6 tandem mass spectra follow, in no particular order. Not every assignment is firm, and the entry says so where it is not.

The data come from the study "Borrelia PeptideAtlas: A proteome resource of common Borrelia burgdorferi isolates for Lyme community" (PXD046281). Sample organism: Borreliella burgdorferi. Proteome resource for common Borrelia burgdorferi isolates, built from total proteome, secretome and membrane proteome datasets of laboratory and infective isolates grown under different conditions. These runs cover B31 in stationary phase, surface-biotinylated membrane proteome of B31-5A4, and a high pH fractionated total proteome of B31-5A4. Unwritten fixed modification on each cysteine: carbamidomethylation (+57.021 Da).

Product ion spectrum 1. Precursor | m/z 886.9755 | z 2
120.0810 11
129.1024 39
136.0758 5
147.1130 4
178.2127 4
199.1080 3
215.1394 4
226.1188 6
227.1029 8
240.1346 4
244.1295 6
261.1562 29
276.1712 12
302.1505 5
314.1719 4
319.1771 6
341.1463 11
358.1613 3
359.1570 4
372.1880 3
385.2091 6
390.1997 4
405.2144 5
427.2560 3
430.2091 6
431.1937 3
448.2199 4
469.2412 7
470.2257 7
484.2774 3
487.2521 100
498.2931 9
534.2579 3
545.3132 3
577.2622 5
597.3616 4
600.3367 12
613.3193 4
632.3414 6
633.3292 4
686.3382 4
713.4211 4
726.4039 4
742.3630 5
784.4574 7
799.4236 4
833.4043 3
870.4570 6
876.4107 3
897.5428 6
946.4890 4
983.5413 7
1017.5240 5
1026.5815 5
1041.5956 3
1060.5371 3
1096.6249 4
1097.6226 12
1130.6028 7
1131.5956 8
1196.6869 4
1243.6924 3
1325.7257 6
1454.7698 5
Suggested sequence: (ac)-FKEEVAEIALIPENK as its M+1 isotope [0.90]
Chemical formula: C81H130N18O26
Residues the ladder does not order: F1-K2
Peak labels:
120.0810 11 imm. F
129.1024 39 y1-H2O+
136.0758 5 none
147.1130 4 y1+
178.2127 4 none
199.1080 3 int. PE-CO
215.1394 4 none
226.1188 6 none
227.1029 8 int. PE
240.1346 4 none
244.1295 6 y2-NH3+
261.1562 29 y2+
276.1712 12 none
302.1505 5 none
314.1719 4 int. AEI
319.1771 6 none
341.1463 11 int. PEN
358.1613 3 int. EEV
359.1570 4 none
372.1880 3 y3-H2O+
385.2091 6 int. AEIA
390.1997 4 y3+
405.2144 5 none
427.2560 3 int. EIAL
430.2091 6 none
431.1937 3 none
448.2199 4 none
469.2412 7 y4-H2O+
470.2257 7 y4-NH3+
484.2774 3 none
487.2521 100 y4+
498.2931 9 none
534.2579 3 none
545.3132 3 none
577.2622 5 none
597.3616 4 none
600.3367 12 y5+
613.3193 4 none
632.3414 6 none
633.3292 4 none
686.3382 4 none
713.4211 4 y6+
726.4039 4 none
742.3630 5 none
784.4574 7 y7+
799.4236 4 none
833.4043 3 none
870.4570 6 none
876.4107 3 none
897.5428 6 y8+
946.4890 4 none
983.5413 7 none
1017.5240 5 none
1026.5815 5 y9+
1041.5956 3 none
1060.5371 3 none
1096.6249 4 none
1097.6226 12 y10+
1130.6028 7 none
1131.5956 8 none
1196.6869 4 y11+
1243.6924 3 none
1325.7257 6 y12+
1454.7698 5 y13+

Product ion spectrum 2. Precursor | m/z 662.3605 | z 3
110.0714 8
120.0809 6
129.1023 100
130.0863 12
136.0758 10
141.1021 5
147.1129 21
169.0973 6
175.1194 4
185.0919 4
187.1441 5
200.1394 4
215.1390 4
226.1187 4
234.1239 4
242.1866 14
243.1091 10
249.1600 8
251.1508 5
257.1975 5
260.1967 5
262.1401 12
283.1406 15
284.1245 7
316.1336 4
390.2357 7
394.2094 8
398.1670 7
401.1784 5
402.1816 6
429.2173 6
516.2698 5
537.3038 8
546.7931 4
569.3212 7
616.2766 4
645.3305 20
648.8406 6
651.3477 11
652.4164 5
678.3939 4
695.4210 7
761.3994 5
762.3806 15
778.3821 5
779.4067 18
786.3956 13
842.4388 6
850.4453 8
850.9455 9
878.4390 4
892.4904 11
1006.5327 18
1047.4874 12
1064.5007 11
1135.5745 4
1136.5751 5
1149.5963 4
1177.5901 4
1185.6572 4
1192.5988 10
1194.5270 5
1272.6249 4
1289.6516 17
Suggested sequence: unidentified

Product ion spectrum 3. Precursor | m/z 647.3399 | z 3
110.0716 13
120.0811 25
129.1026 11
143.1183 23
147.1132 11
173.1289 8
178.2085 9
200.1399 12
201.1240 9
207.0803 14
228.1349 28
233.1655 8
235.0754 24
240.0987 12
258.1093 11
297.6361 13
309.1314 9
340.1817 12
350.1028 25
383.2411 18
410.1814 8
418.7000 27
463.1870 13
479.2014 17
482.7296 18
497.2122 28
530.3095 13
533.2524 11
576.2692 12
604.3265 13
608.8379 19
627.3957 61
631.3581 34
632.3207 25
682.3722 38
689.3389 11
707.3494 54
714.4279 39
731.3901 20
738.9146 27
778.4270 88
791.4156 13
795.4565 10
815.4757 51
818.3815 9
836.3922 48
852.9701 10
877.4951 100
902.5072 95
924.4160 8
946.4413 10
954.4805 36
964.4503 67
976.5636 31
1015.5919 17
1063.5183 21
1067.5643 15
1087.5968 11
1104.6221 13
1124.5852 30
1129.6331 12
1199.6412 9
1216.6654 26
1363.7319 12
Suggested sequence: M(ox)SDLLFSNLSTSPLNRK as its M+1 isotope [0.99]
Chemical formula: C83H139N23O28S
Residues the ladder does not order: M1-S2, P13-R16
Peak labels:
110.0716 13 none
120.0811 25 imm. F
129.1026 11 y1-H2O+
143.1183 23 none
147.1132 11 y1+
173.1289 8 none
178.2085 9 none
200.1399 12 none
201.1240 9 none
207.0803 14 a2+
228.1349 28 none
233.1655 8 none
235.0754 24 b2+
240.0987 12 none
258.1093 11 none
297.6361 13 none
309.1314 9 none
340.1817 12 none
350.1028 25 b3+
383.2411 18 none
410.1814 8 none
418.7000 27 none
463.1870 13 b4+
479.2014 17 none
482.7296 18 none
497.2122 28 none
530.3095 13 none
533.2524 11 none
576.2692 12 b5+
604.3265 13 none
608.8379 19 y11++
627.3957 61 y5+
631.3581 34 none
632.3207 25 none
682.3722 38 y12++
689.3389 11 none
707.3494 54 none
714.4279 39 y6+
731.3901 20 none
738.9146 27 y13++
778.4270 88 none
791.4156 13 none
795.4565 10 y14++
815.4757 51 y7+
818.3815 9 none
836.3922 48 none
852.9701 10 y15++
877.4951 100 none
902.5072 95 y8+
924.4160 8 b8+
946.4413 10 none
954.4805 36 none
964.4503 67 none
976.5636 31 none
1015.5919 17 y9+
1063.5183 21 none
1067.5643 15 none
1087.5968 11 none
1104.6221 13 none
1124.5852 30 none
1129.6331 12 y10+
1199.6412 9 y11-NH3+
1216.6654 26 y11+
1363.7319 12 y12+

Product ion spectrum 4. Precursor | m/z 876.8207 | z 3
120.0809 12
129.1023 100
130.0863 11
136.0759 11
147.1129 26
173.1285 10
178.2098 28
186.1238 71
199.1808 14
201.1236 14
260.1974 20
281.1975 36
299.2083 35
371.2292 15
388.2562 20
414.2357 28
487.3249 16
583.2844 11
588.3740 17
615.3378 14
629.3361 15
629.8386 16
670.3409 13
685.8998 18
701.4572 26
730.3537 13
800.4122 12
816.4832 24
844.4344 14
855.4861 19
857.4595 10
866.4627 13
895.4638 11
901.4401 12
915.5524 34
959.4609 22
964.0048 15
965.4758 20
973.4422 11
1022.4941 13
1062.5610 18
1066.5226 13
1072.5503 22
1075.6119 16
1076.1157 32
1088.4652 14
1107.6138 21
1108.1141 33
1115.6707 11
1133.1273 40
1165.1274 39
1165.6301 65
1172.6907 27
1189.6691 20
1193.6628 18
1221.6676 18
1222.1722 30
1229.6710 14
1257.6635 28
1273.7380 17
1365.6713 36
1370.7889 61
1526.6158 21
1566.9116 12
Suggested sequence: GKLN(deam)GTSM(ox)RVPVPTGSIVDLTVQLK as its M+1 isotope [0.99]
Chemical formula: C114H199N31O37S
Residues the ladder does not order: G1-K2, G5-V10, P11-V12
Peak labels:
120.0809 12 none
129.1023 100 y1-H2O+
130.0863 11 y1-NH3+
136.0759 11 none
147.1129 26 y1+
173.1285 10 int. SI-CO
178.2098 28 none
186.1238 71 b2+
199.1808 14 none
201.1236 14 int. SI
260.1974 20 y2+
281.1975 36 b3-H2O+
299.2083 35 b3+
371.2292 15 y3-NH3+
388.2562 20 y3+
414.2357 28 b4+
487.3249 16 y4+
583.2844 11 none
588.3740 17 y5+
615.3378 14 none
629.3361 15 b12++
629.8386 16 b12++ iso1
670.3409 13 none
685.8998 18 y13++
701.4572 26 y6+
730.3537 13 none
800.4122 12 b16++
816.4832 24 y7+
844.4344 14 none
855.4861 19 none
857.4595 10 none
866.4627 13 none
895.4638 11 none
901.4401 12 none
915.5524 34 y8+
959.4609 22 none
964.0048 15 b19++
965.4758 20 none
973.4422 11 none
1022.4941 13 none
1062.5610 18 b21-NH3++
1066.5226 13 none
1072.5503 22 none
1075.6119 16 y21-CH4SO++
1076.1157 32 y21-CH4SO++ iso1
1088.4652 14 none
1107.6138 21 y21++
1108.1141 33 y21++ iso1
1115.6707 11 y10+
1133.1273 40 y22-CH4SO++
1165.1274 39 y22++
1165.6301 65 y22++ iso1
1172.6907 27 y11+
1189.6691 20 y23-CH4SO++
1193.6628 18 b12-CH4SO+
1221.6676 18 y23++
1222.1722 30 y23++ iso1
1229.6710 14 a12+
1257.6635 28 b12+
1273.7380 17 y12+
1365.6713 36 none
1370.7889 61 y13+
1526.6158 21 none
1566.9116 12 y15+

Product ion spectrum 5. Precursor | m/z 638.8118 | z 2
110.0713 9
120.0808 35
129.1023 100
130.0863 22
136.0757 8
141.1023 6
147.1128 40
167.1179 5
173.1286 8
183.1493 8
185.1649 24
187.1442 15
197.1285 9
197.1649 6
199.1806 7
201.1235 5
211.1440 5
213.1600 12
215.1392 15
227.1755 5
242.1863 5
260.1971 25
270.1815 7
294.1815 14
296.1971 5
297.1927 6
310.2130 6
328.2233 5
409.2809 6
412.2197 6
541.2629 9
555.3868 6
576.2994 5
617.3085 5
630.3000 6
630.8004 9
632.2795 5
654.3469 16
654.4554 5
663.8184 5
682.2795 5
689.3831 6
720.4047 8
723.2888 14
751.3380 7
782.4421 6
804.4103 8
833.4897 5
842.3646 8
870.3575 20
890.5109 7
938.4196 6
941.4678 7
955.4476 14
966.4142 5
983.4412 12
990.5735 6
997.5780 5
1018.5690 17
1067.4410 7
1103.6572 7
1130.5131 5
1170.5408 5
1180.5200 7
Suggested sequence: none found

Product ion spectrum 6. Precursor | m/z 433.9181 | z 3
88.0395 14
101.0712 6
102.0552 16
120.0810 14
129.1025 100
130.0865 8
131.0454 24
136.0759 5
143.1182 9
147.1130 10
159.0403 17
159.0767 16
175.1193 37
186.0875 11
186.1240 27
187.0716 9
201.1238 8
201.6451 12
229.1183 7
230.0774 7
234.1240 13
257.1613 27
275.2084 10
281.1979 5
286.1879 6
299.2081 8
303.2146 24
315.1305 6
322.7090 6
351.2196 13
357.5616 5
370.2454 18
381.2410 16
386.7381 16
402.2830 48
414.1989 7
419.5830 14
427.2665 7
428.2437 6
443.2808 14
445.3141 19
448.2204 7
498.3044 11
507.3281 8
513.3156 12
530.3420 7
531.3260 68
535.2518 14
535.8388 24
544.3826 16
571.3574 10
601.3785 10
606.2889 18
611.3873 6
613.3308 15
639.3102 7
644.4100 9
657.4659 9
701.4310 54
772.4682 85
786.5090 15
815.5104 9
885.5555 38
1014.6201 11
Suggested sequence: (ac)-DAGKIAGLEVKR as its M+1 isotope [0.90]
Chemical formula: C56H99N17O18
Residues the ladder does not order: none
Peak labels:
88.0395 14 imm. D
101.0712 6 none
102.0552 16 imm. E
120.0810 14 none
129.1025 100 none
130.0865 8 none
131.0454 24 none
136.0759 5 none
143.1182 9 none
147.1130 10 none
159.0403 17 none
159.0767 16 none
175.1193 37 y1+
186.0875 11 none
186.1240 27 int. GK
187.0716 9 none
201.1238 8 int. EV-CO
201.6451 12 y3++
229.1183 7 int. EV
230.0774 7 none
234.1240 13 none
257.1613 27 y4-H2O++
275.2084 10 none
281.1979 5 none
286.1879 6 y2-NH3+
299.2081 8 int. GKI
303.2146 24 y2+
315.1305 6 none
322.7090 6 y5++
351.2196 13 y6++
357.5616 5 y10+++
370.2454 18 int. AGKI
381.2410 16 y11+++
386.7381 16 y7++
402.2830 48 y3+
414.1989 7 b4+
419.5830 14 none
427.2665 7 none
428.2437 6 none
443.2808 14 y8++
445.3141 19 none
448.2204 7 none
498.3044 11 none
507.3281 8 y9++
513.3156 12 y4-H2O+
530.3420 7 none
531.3260 68 y4+
535.2518 14 none
535.8388 24 y10++
544.3826 16 none
571.3574 10 y11++
601.3785 10 none
606.2889 18 none
611.3873 6 none
613.3308 15 none
639.3102 7 none
644.4100 9 y5+
657.4659 9 none
701.4310 54 y6+
772.4682 85 y7+
786.5090 15 none
815.5104 9 none
885.5555 38 y8+
1014.6201 11 none